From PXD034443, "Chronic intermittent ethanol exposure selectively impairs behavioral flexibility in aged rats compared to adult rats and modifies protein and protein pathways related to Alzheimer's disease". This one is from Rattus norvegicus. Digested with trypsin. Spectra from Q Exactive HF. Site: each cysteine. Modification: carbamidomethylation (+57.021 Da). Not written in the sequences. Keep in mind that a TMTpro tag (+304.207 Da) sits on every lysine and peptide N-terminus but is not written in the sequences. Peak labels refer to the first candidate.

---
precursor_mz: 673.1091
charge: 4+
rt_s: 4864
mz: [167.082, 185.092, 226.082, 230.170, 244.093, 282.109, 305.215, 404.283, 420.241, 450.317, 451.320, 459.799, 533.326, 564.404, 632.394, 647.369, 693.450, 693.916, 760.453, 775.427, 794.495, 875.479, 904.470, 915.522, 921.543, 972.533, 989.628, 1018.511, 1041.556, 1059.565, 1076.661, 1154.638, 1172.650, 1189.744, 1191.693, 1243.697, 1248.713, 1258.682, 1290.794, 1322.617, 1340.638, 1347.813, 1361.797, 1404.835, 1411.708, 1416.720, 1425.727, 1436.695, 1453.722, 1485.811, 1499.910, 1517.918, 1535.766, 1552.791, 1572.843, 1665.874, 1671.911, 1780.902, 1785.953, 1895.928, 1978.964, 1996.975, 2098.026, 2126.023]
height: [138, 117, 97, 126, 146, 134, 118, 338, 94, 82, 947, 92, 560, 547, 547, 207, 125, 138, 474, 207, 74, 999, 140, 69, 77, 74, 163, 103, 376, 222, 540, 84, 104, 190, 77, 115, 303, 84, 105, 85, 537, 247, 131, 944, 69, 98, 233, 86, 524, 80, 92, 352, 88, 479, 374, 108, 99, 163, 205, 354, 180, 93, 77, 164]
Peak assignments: none made
Interpretation: none found
Neutral mass: 2688.407 Da